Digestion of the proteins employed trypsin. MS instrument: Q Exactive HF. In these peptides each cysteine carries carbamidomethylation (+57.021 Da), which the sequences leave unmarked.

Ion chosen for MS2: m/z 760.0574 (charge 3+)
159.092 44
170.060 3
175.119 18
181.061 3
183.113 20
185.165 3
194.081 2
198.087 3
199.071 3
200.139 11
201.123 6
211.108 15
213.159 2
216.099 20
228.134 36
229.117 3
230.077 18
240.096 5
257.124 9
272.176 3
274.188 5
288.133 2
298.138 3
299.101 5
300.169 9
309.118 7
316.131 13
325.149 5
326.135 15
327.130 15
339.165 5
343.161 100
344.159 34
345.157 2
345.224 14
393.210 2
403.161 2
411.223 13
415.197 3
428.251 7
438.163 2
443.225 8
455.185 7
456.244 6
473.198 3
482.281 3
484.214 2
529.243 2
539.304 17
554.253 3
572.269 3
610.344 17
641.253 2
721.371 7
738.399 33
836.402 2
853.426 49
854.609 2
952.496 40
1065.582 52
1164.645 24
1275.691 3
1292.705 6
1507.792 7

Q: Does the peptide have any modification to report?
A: No.

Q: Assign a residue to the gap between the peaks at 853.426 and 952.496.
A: gap=99.070; residue=valine (V); residue mass=99.068

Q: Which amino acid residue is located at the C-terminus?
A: Arginine, written R.

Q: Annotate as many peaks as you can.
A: y1 = 175.119; y2 = 274.188; y3 = 345.224; y4 = 482.281; y5 = 539.304; y6 = 610.344; y7 = 738.399; y8 = 853.426; y9 = 952.496; y10 = 1065.582; y11 = 1164.645; y12 = 1292.705; y14 = 1507.792; b2 = 228.134; b3 = 343.161; b4 = 456.244; y7-NH3 = 721.371; y8-NH3 = 836.402; b2-NH3 = 211.108; b3-H2O = 325.149; b3-NH3 = 326.135; a2 = 200.139; a4 = 428.251; internal VL-CO = 185.165; internal SQ-H2O = 198.087; internal DL-CO = 201.123; internal VL = 213.159; internal SQ = 216.099; internal DL = 229.117; internal ND = 230.077; internal QQ = 257.124; internal LW-CO = 272.176; internal WE-CO = 288.133; internal LW = 300.169; internal WE = 316.131; internal SQQ = 344.159; internal WES = 403.161; internal DLW = 415.197; internal SQQV = 443.225; internal ESQQ = 473.198; internal NDLW = 529.243; W immonium = 159.092

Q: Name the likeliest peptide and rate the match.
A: LNDLWESQQVLVDQAGHAVR
Estimated probability: 0.99

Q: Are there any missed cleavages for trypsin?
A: It has none.

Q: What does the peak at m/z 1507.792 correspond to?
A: The peak at m/z 1507.792 is the ion y14, which here means the last 14 residues (SQQVLVDQAGHAVR), charge 1+.

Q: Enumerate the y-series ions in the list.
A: y1, y2, y3, y4, y5, y6, y7, y8, y9, y10, y11, y12 and y14.